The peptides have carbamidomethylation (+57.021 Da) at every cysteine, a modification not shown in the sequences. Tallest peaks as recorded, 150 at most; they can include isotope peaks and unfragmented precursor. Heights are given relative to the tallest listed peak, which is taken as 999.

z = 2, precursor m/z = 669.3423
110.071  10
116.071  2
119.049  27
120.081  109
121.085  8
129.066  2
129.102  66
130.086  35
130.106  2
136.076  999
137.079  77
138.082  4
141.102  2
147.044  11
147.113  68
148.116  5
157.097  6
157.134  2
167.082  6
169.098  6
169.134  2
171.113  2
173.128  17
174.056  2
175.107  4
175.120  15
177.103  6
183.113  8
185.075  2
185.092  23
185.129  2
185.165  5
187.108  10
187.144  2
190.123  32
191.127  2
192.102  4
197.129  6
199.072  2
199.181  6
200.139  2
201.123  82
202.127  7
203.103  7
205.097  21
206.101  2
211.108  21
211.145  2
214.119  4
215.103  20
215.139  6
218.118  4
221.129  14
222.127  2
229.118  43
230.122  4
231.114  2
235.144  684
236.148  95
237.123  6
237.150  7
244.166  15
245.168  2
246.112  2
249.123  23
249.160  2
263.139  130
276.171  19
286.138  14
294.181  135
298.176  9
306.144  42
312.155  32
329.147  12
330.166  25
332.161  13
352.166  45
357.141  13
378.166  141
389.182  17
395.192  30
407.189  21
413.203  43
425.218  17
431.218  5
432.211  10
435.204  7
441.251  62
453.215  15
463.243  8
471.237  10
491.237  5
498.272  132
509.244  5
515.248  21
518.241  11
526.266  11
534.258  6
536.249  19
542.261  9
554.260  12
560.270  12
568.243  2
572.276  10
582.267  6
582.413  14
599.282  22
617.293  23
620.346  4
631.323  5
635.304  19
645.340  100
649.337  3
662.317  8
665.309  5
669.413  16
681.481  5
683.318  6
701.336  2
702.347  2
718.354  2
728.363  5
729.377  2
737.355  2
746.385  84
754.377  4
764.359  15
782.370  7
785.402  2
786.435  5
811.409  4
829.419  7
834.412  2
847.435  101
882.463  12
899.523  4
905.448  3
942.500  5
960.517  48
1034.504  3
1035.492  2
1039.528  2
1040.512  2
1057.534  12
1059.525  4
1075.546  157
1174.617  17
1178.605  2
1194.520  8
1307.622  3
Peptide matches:
1) YVDLTTFGFFK, secure, 99%
Theoretical neutral mass: 1336.6703 Da
Protein's organism: Spodoptera frugiperda
Measured neutral mass: 1336.670 Da
Assignments:
- immonium F, 120.08
- immonium F isotope, 121.09
- y1-H2O, 129.10
- y1-NH3, 130.09
- y1-H2O isotope, 130.11
- immonium Y, 136.08
- immonium Y isotope, 137.08
- immonium Y 2nd isotope, 138.08
- y1, 147.11
- y1 isotope, 148.12
- int TT-CO, 175.11
- int FG-CO, 177.10
- int TT-H2O, 185.09
- int VD-CO, 187.11
- int LT-CO, 187.14
- int LT-H2O, 197.13
- int DL-CO, 201.12
- int DL-CO isotope, 202.13
- int TT, 203.10
- int FG, 205.10
- int FG isotope, 206.10
- int VD, 215.10
- int LT, 215.14
- int TF-CO, 221.13
- int DL, 229.12
- int DL isotope, 230.12
- int TF-H2O, 231.11
- a2, 235.14
- a2 isotope, 236.15
- a2 2nd isotope, 237.15
- int TF, 249.12
- b2, 263.14
- y2-H2O, 276.17
- y2, 294.18
- int TFG, 306.14
- int DLT-H2O, 312.16
- int DLT, 330.17
- int FGF, 352.17
- b3, 378.17
- y3, 441.25
- int TFGF, 453.22
- y4, 498.27
- y5, 645.34
- y6, 746.39
- y7-H2O, 829.42
- y7, 847.44
- y8-H2O, 942.50
- y8, 960.52
- y9-H2O, 1057.53
- y9, 1075.55
- y10, 1174.62

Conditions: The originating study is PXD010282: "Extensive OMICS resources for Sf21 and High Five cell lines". The study covers Spodoptera frugiperda and Trichoplusia ni. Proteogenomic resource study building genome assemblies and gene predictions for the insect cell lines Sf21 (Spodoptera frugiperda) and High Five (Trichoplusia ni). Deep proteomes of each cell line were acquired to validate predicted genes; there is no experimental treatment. Sample details: strain: Sf21; material: cells; extract: tryptic peptides, high pH reversed-phase prefractionated; method: MaxQuant Andromeda peak list, HCD FTMS. Proteolysis: trypsin. Fragments with a clear isotope pattern were recalculated as singly charged ions.